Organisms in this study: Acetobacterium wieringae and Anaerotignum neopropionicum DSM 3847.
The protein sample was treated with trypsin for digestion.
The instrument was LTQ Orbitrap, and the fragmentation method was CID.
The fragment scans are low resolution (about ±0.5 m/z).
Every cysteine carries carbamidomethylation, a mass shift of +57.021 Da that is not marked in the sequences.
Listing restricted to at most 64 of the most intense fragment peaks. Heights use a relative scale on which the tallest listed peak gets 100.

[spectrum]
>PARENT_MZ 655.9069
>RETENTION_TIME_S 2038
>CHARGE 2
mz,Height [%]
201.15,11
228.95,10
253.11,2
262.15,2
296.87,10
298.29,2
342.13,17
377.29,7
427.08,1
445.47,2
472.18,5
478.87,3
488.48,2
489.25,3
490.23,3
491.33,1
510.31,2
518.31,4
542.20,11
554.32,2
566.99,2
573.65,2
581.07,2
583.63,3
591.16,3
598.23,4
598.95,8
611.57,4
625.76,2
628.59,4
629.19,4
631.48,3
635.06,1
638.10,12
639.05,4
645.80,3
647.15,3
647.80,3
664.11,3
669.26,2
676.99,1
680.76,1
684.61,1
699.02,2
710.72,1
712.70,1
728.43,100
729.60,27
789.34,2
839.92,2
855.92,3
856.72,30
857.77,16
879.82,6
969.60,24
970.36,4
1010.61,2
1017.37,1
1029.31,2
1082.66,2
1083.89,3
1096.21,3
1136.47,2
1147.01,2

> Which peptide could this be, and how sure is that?
DIIIKPIITER (confidence 99%)

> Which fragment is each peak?
518.31 -> y(4) | 631.48 -> y(5) | 728.43 -> y(6) | 856.72 -> y(7) | 969.60 -> y(8) | 542.20 -> y(9)^2 | 228.95 -> b(2) | 342.13 -> b(3) | 201.15 -> a(2) | 729.60 -> y(6) 13C | 857.77 -> y(7) 13C

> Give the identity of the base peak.
The peak at m/z 728.43 is assigned to y(6), which represents the last 6 residues (PIITER), charge 1+.

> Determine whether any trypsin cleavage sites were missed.
Missed sites: 0.

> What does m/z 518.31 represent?
The peak at m/z 518.31 comes from y(4), that is, the last 4 residues (ITER), charge 1+.

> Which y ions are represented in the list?
y4, y5, y6, y7, y8 and y9.